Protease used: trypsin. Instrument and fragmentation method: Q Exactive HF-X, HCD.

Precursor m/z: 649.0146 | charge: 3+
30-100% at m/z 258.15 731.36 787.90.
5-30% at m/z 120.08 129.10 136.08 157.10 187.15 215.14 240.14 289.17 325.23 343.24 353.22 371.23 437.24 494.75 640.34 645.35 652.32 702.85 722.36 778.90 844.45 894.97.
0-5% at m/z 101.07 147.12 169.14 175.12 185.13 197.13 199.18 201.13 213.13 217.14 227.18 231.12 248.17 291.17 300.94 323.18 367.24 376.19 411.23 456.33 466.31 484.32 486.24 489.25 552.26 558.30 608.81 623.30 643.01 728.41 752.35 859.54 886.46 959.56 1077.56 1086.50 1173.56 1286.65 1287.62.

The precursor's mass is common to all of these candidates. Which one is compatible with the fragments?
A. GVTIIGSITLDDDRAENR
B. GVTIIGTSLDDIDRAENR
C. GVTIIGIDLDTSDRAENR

Answer B: GVTIIGTSLDDIDRAENR. Ion matches (b and y): 15 for A, 19 for B and 14 for C.

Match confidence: 99%
Marked peaks: 731.36 = y13²⁺, 787.90 = y14²⁺, 258.15 = b3, 240.14 = b3-H2O, 129.10 = a2, 187.15 = internal TI-CO, 353.22 = b4-H2O, 844.45 = y15²⁺, 371.23 = b4, 894.97 = y16²⁺, 702.85 = y12²⁺, 157.10 = b2, 289.17 = y2, 215.14 = internal TI, 722.36 = y13-H2O²⁺, 494.75 = y8²⁺, 437.24 = y7²⁺, 778.90 = y14-H2O²⁺, 652.32 = y11²⁺, 645.35 = y5, 343.24 = a4, 323.18 = y5²⁺, 199.18 = internal II-CO, 608.81 = y10²⁺, 175.12 = y1, 552.26 = y9²⁺, 466.31 = b5-H2O, 484.32 = b5, 456.33 = a5, 643.01 = prec-H2O³⁺, 227.18 = internal II, 197.13 = internal TI-H2O, 489.25 = y4, 201.13 = internal VT, 1086.50 = y9-NH3, 886.46 = y16-NH3²⁺